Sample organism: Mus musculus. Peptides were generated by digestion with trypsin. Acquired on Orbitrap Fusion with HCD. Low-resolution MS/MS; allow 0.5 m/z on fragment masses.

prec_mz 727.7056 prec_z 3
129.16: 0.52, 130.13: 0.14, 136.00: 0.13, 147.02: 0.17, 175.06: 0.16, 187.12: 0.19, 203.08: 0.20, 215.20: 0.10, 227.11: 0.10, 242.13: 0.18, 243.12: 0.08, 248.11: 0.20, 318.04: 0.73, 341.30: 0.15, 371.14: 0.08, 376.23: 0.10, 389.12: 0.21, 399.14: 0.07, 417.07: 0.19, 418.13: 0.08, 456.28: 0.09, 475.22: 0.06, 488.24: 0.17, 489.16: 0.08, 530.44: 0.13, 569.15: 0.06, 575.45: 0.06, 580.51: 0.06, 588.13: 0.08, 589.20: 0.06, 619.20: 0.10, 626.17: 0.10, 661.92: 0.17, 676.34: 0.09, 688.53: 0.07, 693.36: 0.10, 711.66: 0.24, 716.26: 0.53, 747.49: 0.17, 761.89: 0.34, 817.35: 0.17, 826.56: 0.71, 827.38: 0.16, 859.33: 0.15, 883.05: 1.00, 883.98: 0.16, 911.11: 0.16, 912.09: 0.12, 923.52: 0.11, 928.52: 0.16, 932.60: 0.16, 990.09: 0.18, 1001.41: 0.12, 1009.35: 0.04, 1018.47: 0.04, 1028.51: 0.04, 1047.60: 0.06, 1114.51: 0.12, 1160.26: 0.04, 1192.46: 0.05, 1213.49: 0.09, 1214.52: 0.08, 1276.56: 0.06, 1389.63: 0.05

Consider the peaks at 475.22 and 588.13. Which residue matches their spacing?
They sit 112.91 apart, and that matches leucine or isoleucine (L/I) (residue mass 113.08).

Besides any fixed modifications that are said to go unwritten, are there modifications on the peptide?
Nope.

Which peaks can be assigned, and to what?
147.02 y1, 248.11 y2, 376.23 y3, 475.22 y4, 588.13 y5, 580.51 y10(2+), 661.92 y11(2+), 711.66 y12(2+), 761.89 y13(2+), 826.56 y14(2+), 883.05 y15(2+), 932.60 y16(2+), 990.09 y17(2+), 1047.60 y18(2+), 203.08 b2, 318.04 b3, 417.07 b4, 530.44 b5, 859.33 b8, 626.17 b11(2+), 1018.47 b18(2+), 129.16 y1-H2O, 1028.51 y9-NH3, 817.35 y14-H2O(2+), 923.52 y16-H2O(2+), 399.14 b4-H2O, 1389.63 b12-H2O, 175.06 a2, 389.12 a4, 136.00 immonium Y

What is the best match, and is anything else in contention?
* SDDVIETVYNDRGEIVKTK (confidence 99%)

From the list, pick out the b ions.
b2, b3, b4, b5, b8, b11 and b18.

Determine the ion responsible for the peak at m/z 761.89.
The signal at m/z 761.89 corresponds to y13(2+), namely the last 13 residues (TVYNDRGEIVKTK), charge 2+.

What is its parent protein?
Rho guanine nucleotide exchange factor 10 (Arhgef10, Q8C033), residues 620 to 638.